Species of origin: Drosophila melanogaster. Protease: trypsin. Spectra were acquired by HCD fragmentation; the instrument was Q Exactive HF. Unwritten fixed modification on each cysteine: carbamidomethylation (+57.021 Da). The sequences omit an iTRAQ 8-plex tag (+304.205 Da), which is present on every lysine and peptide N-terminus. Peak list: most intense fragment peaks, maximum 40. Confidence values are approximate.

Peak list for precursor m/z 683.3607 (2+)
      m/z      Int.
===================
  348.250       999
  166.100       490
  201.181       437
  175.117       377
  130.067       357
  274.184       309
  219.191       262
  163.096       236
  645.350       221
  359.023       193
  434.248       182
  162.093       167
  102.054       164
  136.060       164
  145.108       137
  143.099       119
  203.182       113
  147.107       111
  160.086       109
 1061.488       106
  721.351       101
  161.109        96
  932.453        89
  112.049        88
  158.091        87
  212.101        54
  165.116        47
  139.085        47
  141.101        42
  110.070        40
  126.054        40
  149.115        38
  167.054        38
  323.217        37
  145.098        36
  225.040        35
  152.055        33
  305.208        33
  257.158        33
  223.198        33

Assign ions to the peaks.
immonium E = 102.054 | y1-NH3 = 158.091 | y1 = 175.117 | y2-NH3 = 257.158 | y2 = 274.184 | intact tag = 305.208 | b1 = 434.248 | y5 = 645.350 | b4 = 721.351 | y8 = 932.453

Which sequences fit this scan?
  ETADLEEVR (secure)

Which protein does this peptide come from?
Heat shock 70 kDa protein cognate 5 (Hsc70-5, P29845), residues 626 to 634.